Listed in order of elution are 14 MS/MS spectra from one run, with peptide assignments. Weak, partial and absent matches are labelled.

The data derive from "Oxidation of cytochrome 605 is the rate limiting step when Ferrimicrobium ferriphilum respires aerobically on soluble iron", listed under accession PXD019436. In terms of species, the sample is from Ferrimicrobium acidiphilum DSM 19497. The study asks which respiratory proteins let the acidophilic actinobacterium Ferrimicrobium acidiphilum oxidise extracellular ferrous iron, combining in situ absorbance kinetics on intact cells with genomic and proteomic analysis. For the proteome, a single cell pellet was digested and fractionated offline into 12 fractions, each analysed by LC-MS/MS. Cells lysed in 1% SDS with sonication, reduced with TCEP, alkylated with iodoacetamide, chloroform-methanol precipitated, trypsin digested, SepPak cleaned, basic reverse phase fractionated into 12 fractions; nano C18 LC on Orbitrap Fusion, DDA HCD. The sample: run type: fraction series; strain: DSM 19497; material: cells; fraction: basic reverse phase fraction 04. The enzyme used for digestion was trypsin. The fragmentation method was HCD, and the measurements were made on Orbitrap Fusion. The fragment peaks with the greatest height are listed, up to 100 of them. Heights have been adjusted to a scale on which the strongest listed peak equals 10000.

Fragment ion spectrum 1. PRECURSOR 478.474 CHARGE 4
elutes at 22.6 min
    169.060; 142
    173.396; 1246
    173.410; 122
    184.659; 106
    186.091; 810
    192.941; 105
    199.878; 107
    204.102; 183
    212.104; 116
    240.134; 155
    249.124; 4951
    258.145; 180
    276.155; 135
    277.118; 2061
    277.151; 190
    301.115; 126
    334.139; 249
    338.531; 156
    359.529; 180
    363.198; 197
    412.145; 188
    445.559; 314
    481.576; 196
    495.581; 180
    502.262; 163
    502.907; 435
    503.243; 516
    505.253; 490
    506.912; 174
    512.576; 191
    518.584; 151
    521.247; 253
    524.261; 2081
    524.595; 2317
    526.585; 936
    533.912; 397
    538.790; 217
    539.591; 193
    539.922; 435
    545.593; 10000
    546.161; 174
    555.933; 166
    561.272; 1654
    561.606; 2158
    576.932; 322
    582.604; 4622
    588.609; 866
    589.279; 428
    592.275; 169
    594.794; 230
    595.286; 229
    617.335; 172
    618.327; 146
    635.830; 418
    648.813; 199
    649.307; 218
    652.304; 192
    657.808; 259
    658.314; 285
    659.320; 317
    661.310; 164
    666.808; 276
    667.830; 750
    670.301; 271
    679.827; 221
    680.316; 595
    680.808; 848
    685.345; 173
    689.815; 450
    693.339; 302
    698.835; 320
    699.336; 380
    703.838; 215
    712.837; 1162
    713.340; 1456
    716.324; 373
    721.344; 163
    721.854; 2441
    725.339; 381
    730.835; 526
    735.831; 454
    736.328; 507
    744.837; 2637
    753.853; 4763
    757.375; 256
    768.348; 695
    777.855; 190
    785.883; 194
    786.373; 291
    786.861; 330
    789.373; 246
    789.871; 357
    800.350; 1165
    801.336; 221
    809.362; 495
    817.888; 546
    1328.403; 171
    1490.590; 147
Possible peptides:
#1 FEGAGDEEM(ox)RRPLMEK, 75%
#2 FEGAGDEEMRRPLM(ox)EK, 25%
The doubt is over which residue is modified.
What each peak is (first sequence):
276.155  y2
204.102  y3^2+
617.335  y5
538.790  y8^2+
359.529  y8^3+
667.830  y10^2+
445.559  y10^3+
725.339  y11^2+
753.853  y12^2+
502.907  y12^3+
789.373  y13^2+
526.585  y13^3+
817.888  y14^2+
545.593  y14^3+
588.609  y15^3+
277.118  b2
334.139  b3
258.145  y2-H2O
502.262  y4-H2O
594.794  y9-NH3^2+
635.830  y10-CH4SO^2+
659.320  y10-NH3^2+
721.854  y12-CH4SO^2+
757.375  y13-CH4SO^2+
785.883  y14-CH4SO^2+
809.362  b14-H2O^2+
249.124  a2
301.115  int. GAGD
503.243  y12^3+ M+1
789.871  y13^2+ M+1

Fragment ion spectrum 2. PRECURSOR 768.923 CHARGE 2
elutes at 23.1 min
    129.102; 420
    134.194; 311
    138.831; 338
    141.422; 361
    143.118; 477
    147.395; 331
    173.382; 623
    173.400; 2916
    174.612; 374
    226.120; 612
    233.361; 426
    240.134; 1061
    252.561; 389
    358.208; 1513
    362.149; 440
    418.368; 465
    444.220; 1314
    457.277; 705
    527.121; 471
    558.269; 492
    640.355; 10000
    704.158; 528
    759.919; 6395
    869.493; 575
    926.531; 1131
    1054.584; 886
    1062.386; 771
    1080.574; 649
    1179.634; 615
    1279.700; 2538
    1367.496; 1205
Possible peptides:
#1 EKPQQGQ(deam)VLAVGPGK, 85%
What each peak is:
358.208  y4
457.277  y5
926.531  y10
1054.584  y11
1279.700  y13
640.355  y13^2+
1080.574  b10
1179.634  b11
129.102  y1-H2O
240.134  b2-H2O
759.919  p-H2O^2+
226.120  int. PQ

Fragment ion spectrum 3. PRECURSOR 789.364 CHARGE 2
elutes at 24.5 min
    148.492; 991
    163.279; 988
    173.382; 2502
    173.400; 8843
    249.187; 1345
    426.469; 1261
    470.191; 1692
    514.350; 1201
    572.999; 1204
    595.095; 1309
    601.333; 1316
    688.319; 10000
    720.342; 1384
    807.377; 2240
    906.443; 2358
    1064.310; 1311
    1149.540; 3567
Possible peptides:
#1 TTPEGGEVSGSGSAWR, 90%
What each peak is:
720.342  y7
807.377  y8
906.443  y9
1149.540  y12
688.319  y14^2+
470.191  int. PEGGE

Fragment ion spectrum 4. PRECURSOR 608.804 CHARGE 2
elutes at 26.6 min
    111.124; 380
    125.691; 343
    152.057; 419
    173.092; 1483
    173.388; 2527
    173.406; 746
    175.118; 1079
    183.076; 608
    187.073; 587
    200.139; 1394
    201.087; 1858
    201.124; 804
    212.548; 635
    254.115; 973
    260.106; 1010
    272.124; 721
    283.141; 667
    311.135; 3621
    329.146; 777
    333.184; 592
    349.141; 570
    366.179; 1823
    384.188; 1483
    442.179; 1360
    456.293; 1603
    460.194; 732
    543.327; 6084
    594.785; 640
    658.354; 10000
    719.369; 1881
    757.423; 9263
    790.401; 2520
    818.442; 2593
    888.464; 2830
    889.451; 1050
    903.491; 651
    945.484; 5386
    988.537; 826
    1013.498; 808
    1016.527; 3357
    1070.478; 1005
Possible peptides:
#1 EAAGMVDSPALR, 99%
What each peak is:
175.118  y1
456.293  y4
543.327  y5
658.354  y6
757.423  y7
888.464  y8
945.484  y9
1016.527  y10
201.087  b2
272.124  b3
329.146  b4
460.194  b5
183.076  b2-H2O
254.115  b3-H2O
311.135  b4-H2O
442.179  b5-H2O
173.092  a2
260.106  int. AGM

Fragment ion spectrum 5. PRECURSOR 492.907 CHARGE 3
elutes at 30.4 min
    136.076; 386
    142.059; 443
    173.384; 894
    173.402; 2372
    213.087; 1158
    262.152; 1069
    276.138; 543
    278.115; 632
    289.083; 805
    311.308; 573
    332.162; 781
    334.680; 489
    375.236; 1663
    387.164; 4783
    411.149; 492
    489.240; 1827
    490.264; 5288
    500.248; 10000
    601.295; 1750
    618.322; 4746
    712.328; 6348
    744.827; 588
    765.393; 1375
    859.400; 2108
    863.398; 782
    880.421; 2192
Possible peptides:
#1 RDDLPN(deam)FQDISR, 99%
What each peak is:
262.152  y2
375.236  y3
490.264  y4
618.322  y5
765.393  y6
880.421  y7
489.240  y8^2+
387.164  b3
500.248  b4
712.328  b6
859.400  b7
601.295  y5-NH3
863.398  y7-NH3
213.087  int. PN(deam)

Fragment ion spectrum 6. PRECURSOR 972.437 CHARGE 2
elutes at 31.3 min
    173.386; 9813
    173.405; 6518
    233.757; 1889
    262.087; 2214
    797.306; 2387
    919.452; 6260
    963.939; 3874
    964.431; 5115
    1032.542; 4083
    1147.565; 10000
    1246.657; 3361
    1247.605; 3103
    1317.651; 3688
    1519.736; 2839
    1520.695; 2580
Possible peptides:
#1 M(ox)NYSDAVDLSENQ(deam)TLAR, 45%
#2 M(ox)NYSDAVDLSEN(deam)QTLAR, 40%
The doubt is over which residue is modified.
What each peak is (first sequence):
919.452  y8
1032.542  y9
1147.565  y10
1317.651  y12
1519.736  y14
262.087  b2
797.306  b7
963.939  p-NH3^2+

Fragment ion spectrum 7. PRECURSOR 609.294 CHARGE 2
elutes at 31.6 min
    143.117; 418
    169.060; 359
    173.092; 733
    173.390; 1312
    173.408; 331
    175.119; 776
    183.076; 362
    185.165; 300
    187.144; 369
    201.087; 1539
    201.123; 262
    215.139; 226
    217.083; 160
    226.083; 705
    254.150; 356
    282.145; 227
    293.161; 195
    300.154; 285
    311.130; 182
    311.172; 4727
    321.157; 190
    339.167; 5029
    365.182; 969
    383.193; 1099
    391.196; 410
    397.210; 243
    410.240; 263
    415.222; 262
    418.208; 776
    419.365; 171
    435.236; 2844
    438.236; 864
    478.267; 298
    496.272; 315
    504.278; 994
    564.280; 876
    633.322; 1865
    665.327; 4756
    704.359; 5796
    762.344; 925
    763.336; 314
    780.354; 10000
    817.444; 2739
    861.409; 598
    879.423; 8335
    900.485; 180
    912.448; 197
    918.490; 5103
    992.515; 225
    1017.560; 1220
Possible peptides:
#1 AN(-nh3)GIVDTEPYR, 70%
What each peak is:
175.119  y1
435.236  y3
564.280  y4
665.327  y5
780.354  y6
879.423  y7
992.515  y8
169.060  b2
226.083  b3
339.167  b4
438.236  b5
418.208  y3-NH3
762.344  y6-H2O
861.409  y7-H2O
321.157  b4-H2O
311.172  a4
410.240  a5
217.083  int. DT

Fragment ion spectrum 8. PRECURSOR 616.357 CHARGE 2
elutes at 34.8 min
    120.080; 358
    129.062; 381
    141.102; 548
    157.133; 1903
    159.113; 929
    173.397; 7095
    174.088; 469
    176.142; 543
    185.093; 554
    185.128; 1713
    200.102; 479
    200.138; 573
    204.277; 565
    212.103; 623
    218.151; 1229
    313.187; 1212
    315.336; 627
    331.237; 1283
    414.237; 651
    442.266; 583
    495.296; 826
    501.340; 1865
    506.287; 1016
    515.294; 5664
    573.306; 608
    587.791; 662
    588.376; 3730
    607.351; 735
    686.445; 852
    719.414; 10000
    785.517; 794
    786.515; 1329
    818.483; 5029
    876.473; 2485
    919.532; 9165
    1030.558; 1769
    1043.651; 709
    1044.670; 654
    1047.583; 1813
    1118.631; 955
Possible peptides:
#1 LAQTVMSGLLAK, 99%
What each peak is:
218.151  y2
331.237  y3
501.340  y5
588.376  y6
719.414  y7
818.483  y8
919.532  y9
1047.583  y10
1118.631  y11
185.128  b2
313.187  b3
414.237  b4
200.138  y2-H2O
1030.558  y10-NH3
515.294  y10-H2O^2+
495.296  b5-H2O
157.133  a2
607.351  p-H2O^2+
200.102  int. AQ

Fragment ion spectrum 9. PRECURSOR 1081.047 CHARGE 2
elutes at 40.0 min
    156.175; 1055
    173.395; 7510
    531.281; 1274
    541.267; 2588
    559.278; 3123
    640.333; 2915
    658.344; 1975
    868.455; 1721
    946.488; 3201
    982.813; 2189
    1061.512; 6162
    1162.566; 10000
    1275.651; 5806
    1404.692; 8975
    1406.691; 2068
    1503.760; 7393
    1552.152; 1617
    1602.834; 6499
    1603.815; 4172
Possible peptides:
#1 TVGDSVVVEITN(deam)GELTEEIR, 90%
What each peak is:
946.488  y8
1061.512  y9
1162.566  y10
1275.651  y11
1404.692  y12
1503.760  y13
1602.834  y14
559.278  b6
658.344  b7
541.267  b6-H2O
640.333  b7-H2O
531.281  a6

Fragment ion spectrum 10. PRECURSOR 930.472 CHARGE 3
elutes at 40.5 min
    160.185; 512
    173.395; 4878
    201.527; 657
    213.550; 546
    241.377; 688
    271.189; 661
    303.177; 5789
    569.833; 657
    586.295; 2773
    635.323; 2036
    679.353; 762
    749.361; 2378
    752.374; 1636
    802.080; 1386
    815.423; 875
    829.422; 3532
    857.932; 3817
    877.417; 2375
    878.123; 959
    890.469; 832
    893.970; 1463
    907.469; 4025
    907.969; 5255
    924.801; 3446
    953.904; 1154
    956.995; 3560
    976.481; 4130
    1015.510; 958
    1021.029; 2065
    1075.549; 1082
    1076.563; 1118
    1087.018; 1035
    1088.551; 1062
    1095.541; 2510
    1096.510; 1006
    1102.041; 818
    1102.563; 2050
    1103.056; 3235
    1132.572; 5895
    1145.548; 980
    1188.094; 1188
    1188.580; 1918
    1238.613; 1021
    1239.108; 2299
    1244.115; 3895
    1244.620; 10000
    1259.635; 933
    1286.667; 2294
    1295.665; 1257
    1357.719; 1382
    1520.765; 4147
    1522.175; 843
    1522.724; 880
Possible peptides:
#1 SALDTVFRPLAN(deam)AYHGVVQYPADQR, 95%
What each peak is:
303.177  y2
586.295  y5
749.361  y6
877.417  y7
976.481  y8
1075.549  y9
1132.572  y10
635.323  y11^2+
752.374  y13^2+
1102.041  y19^2+
1259.635  y22^2+
890.469  b8
1286.667  b12
1357.719  b13
679.353  b13^2+
1520.765  b14
829.422  b15^2+
857.932  b16^2+
907.469  b17^2+
956.995  b18^2+
1021.029  b19^2+
1102.563  b20^2+
1244.115  b23^2+
924.801  p-NH3^3+
907.969  b17^2+ M+1
1103.056  b20^2+ M+1
1244.620  b23^2+ M+1

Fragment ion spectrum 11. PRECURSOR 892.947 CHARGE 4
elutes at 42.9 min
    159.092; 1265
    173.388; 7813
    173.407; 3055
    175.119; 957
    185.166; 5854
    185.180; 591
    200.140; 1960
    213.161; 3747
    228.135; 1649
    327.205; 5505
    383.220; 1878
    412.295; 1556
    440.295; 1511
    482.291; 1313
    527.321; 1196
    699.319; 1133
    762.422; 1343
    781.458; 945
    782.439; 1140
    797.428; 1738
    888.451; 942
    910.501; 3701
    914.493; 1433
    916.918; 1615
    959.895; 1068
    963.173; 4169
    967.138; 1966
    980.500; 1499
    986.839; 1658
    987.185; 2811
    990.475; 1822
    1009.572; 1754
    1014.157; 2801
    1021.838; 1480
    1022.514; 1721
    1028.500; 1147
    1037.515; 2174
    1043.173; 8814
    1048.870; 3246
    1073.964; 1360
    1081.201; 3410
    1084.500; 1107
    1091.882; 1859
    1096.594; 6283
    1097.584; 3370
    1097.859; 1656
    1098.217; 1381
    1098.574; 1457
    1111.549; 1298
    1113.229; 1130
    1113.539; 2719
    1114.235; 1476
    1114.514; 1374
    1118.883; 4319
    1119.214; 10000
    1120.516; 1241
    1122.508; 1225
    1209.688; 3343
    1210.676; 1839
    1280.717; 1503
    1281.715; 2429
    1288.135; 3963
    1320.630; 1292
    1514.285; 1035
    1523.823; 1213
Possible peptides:
#1 LVNLSAAEGHPASVM(ox)DMSFANQALSVEWLVAHR picked at isotope +2, 85%
#2 LVNLSAAEGHPASVMDM(ox)SFANQALSVEWLVAHR picked at isotope +2, 10%
The doubt is over which residue is modified.
What each peak is (first sequence):
175.119  y1
383.220  y3
482.291  y4
781.458  y6
910.501  y7
1009.572  y8
1096.594  y9
1209.688  y10
1280.717  y11
797.428  y14^2+
914.493  y16^2+
1037.515  y18^2+
1288.135  y23^2+
990.475  y27^3+
1014.157  y28^3+
1043.173  y29^3+
1118.883  y31^3+
213.161  b2
327.205  b3
440.295  b4
527.321  b5
1028.500  y18-H2O^2+
1320.630  b26-NH3^2+
185.166  a2
412.295  a4
200.140  int. NL-CO
228.135  int. NL
159.092  imm. W
1119.214  y31^3+ M+1
1281.715  y11 M+1

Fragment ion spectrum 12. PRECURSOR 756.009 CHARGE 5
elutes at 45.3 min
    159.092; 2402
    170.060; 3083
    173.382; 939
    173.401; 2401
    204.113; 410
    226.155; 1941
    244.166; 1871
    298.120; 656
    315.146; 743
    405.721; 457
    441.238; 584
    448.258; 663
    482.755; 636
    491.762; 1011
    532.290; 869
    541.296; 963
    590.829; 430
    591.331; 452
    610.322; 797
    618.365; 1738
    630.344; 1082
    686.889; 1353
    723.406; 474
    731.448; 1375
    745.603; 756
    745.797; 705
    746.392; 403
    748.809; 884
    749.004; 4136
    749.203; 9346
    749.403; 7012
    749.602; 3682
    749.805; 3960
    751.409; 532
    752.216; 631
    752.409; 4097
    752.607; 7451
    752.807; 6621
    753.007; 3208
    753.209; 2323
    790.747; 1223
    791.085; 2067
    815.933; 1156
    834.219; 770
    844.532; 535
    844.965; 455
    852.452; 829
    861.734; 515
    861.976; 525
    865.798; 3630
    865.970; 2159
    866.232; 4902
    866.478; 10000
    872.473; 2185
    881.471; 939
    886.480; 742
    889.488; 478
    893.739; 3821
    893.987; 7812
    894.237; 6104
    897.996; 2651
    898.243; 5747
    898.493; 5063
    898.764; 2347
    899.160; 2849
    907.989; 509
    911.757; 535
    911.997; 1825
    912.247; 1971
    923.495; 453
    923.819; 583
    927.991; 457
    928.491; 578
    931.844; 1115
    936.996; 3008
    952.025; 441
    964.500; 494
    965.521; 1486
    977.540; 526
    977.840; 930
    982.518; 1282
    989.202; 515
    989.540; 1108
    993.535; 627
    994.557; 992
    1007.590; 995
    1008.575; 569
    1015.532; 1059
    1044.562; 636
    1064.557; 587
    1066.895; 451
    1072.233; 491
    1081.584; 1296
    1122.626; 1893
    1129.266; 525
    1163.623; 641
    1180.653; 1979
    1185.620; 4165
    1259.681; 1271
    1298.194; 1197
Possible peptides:
#1 WQERPLATVVPKPGETIELEEIHDYLLGLGFPK picked at isotope +1, 99%
What each peak is:
244.166  y2
448.258  y4
618.365  y6
731.448  y7
844.532  y8
1007.590  y9
1122.626  y10
1259.681  y11
630.344  y11^2+
686.889  y12^2+
751.409  y13^2+
815.933  y14^2+
872.473  y15^2+
936.996  y16^2+
993.535  y17^2+
1185.620  y21^2+
790.747  y21^3+
1298.194  y23^2+
865.798  y23^3+
931.844  y25^3+
965.521  y26^3+
989.202  y27^3+
315.146  b2
405.721  b6^2+
881.471  b7
441.238  b7^2+
982.518  b8
491.762  b8^2+
1081.584  b9
541.296  b9^2+
1180.653  b10
590.829  b10^2+
844.965  b15^2+
952.025  b17^2+
977.840  b25^3+
1015.532  b26^3+
1072.233  b28^3+
226.155  y2-H2O
927.991  y16-H2O^2+
928.491  y16-NH3^2+
298.120  b2-NH3
964.500  b8-H2O
482.755  b8-H2O^2+
1064.557  b9-NH3
532.290  b9-H2O^2+
1163.623  b10-NH3
886.480  b16-H2O^2+
752.216  p-H2O^5+
752.409  p-NH3^5+
610.322  int. PKPGET
159.092  imm. W
591.331  b10^2+ M+1
752.607  p-NH3^5+ M+1
752.807  p-NH3^5+ M+2
753.007  p-NH3^5+ M+3
791.085  y21^3+ M+1
989.540  y27^3+ M+1

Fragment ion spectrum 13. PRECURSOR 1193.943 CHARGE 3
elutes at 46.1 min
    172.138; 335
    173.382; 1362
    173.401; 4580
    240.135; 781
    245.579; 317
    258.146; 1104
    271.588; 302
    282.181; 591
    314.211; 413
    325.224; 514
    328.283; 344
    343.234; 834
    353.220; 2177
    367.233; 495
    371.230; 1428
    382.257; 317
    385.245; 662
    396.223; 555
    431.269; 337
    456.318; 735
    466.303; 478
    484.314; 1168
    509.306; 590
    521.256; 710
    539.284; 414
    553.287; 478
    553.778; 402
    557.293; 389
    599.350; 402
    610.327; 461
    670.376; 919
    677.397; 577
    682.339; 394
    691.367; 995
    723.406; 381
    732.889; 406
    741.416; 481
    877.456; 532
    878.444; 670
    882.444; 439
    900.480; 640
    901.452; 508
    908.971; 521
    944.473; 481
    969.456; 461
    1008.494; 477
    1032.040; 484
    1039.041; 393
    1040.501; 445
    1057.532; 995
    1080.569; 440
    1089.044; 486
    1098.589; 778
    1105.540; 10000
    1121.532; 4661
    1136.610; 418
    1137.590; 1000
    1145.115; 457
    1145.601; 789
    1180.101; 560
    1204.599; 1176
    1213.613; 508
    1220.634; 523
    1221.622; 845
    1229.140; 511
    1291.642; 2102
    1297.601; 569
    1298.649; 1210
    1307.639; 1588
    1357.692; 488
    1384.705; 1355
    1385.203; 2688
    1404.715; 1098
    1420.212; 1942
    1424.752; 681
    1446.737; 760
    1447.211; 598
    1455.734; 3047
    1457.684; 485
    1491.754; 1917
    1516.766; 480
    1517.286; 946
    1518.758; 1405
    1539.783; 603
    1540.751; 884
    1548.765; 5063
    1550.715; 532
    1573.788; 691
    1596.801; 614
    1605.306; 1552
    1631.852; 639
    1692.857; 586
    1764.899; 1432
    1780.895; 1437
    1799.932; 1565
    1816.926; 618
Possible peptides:
#1 AVSLLN(deam)AAAGN(deam)GIAHTM(ox)VAPALNLSVPMWGLSGTEK, 95%
What each peak is:
521.256  y5
691.367  y7
877.456  y8
1008.494  y9
1105.540  y10
1204.599  y11
1291.642  y12
1404.715  y13
1518.758  y14
1631.852  y15
1799.932  y17
900.480  y17^2+
1213.613  y23^2+
1298.649  y25^2+
1384.705  y27^2+
1420.212  y28^2+
1455.734  y29^2+
1548.765  y31^2+
1605.306  y32^2+
258.146  b3
371.230  b4
484.314  b5
599.350  b6
670.376  b7
741.416  b8
1780.895  b19
1145.115  b24^2+
1573.788  b32^2+
1447.211  y29-NH3^2+
1516.766  y31-CH4SO^2+
1539.783  y31-H2O^2+
1596.801  y32-NH3^2+
240.135  b3-H2O
353.220  b4-H2O
466.303  b5-H2O
723.406  b8-H2O
1136.610  b13-H2O
1137.590  b13-NH3
1446.737  b16-NH3
1692.857  b18-NH3
882.444  b19-NH3^2+
1180.101  b25-NH3^2+
1229.140  b26-H2O^2+
343.234  a4
456.318  a5
282.181  int. PAL
314.211  int. SLL
396.223  int. PALN
509.306  int. PALNL
1385.203  y27^2+ M+1

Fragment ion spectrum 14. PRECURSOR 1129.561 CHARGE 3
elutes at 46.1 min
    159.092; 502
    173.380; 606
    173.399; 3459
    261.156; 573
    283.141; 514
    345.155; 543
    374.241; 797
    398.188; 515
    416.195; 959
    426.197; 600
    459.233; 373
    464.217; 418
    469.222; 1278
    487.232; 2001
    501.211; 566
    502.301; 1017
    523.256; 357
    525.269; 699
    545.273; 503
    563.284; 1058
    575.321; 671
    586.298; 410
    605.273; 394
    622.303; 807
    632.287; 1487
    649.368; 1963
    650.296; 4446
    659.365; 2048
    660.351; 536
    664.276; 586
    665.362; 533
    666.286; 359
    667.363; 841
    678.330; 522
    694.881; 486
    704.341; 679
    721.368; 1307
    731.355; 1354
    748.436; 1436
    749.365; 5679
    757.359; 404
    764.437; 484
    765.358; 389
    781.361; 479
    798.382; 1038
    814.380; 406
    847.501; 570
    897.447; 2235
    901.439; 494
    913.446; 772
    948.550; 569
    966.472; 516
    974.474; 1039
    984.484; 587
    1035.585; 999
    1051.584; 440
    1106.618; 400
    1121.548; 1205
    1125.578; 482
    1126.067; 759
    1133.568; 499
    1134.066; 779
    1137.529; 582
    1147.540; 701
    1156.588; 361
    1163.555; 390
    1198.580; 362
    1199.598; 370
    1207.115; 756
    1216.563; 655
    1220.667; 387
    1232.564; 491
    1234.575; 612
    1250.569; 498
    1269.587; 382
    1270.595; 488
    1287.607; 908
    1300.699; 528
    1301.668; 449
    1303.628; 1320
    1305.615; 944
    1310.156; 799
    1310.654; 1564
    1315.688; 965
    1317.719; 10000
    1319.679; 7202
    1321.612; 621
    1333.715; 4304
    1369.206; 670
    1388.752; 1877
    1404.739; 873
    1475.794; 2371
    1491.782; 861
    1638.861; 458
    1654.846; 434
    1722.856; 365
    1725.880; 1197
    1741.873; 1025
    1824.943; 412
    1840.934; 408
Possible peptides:
#1 SAWAAYVPGAFP(ox)DNVVSYSAPNASTVVFQLNK, 65%
What each peak is:
261.156  y2
374.241  y3
502.301  y4
649.368  y5
748.436  y6
847.501  y7
948.550  y8
1035.585  y9
1106.618  y10
1220.667  y11
1317.719  y12
659.365  y12^2+
1388.752  y13
694.881  y13^2+
1475.794  y14
1638.861  y15
1725.880  y16
1824.943  y17
1133.568  y21^2+
1207.115  y22^2+
1319.679  y25^2+
1369.206  y26^2+
345.155  b3
416.195  b4
487.232  b5
650.296  b6
749.365  b7
974.474  b10
1121.548  b11
1234.575  b12
1300.699  y12-NH3
1198.580  y22-NH3^2+
1310.654  y25-H2O^2+
398.188  b4-H2O
469.222  b5-H2O
632.287  b6-H2O
731.355  b7-H2O
1216.563  b12-H2O
459.233  a5
622.303  a6
721.368  a7
283.141  int. APN
159.092  imm. W
1134.066  y21^2+ M+1